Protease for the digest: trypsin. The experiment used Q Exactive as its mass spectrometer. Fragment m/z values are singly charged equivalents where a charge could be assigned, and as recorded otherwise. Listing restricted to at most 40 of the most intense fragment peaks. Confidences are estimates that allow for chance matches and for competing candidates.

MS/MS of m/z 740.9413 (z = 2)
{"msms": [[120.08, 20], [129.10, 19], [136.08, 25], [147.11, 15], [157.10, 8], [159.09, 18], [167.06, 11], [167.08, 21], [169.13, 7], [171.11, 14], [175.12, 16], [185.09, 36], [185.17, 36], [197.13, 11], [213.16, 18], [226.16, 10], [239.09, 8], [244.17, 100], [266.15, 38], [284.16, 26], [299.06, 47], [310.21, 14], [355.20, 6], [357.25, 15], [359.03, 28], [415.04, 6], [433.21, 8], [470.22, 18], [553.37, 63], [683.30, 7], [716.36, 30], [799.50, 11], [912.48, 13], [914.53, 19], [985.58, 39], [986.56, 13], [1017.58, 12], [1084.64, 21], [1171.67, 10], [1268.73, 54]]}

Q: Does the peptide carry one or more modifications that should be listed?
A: Negative.

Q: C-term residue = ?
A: Lysine (K).

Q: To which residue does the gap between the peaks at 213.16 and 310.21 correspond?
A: Gap: 97.05 | Match: proline (P) | Residue mass: 97.05

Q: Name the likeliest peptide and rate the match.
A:
#1 VLPSVADFVPVIPK: near certain, 99%

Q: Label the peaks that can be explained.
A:
| m/z | ion |
|---|---|
| 120.08 | imm(F) |
| 129.10 | y1-H2O |
| 147.11 | y1 |
| 157.10 | internal PS-CO |
| 167.08 | internal PS-H2O |
| 169.13 | internal VP-CO |
| 171.11 | internal VA |
| 185.09 | internal PS |
| 185.17 | a2 |
| 197.13 | internal VP |
| 213.16 | b2 |
| 226.16 | y2-H2O |
| 244.17 | y2 |
| 266.15 | internal PSV-H2O |
| 284.16 | internal PSV |
| 310.21 | b3 |
| 355.20 | internal PSVA |
| 357.25 | y3 |
| 433.21 | internal VADF |
| 470.22 | internal PSVAD |
| 553.37 | y5 |
| 799.50 | y7 |
| 914.53 | y8 |
| 985.58 | y9 |
| 1084.64 | y10 |
| 1171.67 | y11 |
| 1268.73 | y12 |

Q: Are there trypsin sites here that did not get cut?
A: It has none.

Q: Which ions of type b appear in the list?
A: b2 and b3.

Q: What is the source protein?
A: RNA-binding protein, putative (Tb10.70.3950, Q38BP9), residues 210 to 223.